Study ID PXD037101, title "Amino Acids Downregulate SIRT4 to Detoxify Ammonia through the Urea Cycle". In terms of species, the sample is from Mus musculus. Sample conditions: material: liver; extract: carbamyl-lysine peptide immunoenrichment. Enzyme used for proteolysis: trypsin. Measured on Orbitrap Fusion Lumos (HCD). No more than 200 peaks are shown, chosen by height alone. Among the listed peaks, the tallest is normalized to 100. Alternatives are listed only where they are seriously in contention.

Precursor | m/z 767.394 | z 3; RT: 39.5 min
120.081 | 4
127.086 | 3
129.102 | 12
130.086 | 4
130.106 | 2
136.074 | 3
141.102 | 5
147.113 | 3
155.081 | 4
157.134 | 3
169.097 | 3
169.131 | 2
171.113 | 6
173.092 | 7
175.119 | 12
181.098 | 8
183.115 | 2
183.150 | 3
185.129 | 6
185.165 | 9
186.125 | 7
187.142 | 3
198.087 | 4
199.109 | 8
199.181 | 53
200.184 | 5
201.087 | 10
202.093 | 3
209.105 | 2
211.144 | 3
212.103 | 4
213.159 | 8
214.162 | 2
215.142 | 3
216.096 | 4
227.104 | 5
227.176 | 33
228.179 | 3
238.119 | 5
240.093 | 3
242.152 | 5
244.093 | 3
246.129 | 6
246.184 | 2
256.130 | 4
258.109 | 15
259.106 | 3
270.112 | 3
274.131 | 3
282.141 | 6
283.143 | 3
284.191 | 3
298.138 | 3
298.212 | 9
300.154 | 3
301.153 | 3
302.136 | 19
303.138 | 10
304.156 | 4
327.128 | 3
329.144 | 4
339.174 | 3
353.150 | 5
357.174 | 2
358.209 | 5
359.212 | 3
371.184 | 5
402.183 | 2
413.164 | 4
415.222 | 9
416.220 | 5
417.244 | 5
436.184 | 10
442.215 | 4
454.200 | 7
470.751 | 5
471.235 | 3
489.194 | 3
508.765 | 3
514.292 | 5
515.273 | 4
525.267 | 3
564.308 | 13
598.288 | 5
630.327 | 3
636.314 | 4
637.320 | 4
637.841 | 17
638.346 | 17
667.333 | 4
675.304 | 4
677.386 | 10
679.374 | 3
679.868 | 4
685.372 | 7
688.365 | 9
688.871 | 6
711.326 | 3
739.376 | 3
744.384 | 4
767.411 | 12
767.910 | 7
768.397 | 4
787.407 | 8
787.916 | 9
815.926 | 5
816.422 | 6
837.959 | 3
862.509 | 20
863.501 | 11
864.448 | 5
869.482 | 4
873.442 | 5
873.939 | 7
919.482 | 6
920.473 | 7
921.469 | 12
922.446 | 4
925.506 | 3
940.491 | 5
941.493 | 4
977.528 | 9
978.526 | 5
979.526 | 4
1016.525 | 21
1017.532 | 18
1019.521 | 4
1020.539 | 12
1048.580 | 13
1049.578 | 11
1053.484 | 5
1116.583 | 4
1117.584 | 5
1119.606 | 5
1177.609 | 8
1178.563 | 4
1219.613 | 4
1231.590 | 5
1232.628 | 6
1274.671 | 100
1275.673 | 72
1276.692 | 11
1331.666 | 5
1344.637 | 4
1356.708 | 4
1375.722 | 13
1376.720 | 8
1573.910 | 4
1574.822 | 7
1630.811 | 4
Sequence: IIAEGANGPTTPEADK(cm)IFLER, 75%
Observed mass: 2299.160 Da
Marked peaks:
a2: 199.18
b2: 227.18
int AEG: 258.11
y4: 564.31
y1: 175.12
y6: 863.50
y5: 677.39
b3: 298.21
y13(2+): 787.92
y13: 1574.82
y15(2+) 13C: 873.94
y14(2+): 816.42
y15-H2O(2+): 864.45
a2 13C: 200.18
y3: 417.24
int GPT-H2O: 238.12
y15(2+): 873.44
int AEGA: 329.14
int GPT: 256.13
int PEAD: 413.16
y2: 304.16
imm(F): 120.08
y12(2+): 739.38
b2 13C: 228.18
int PEA: 298.14
int PTT: 300.15
int GPTT: 357.17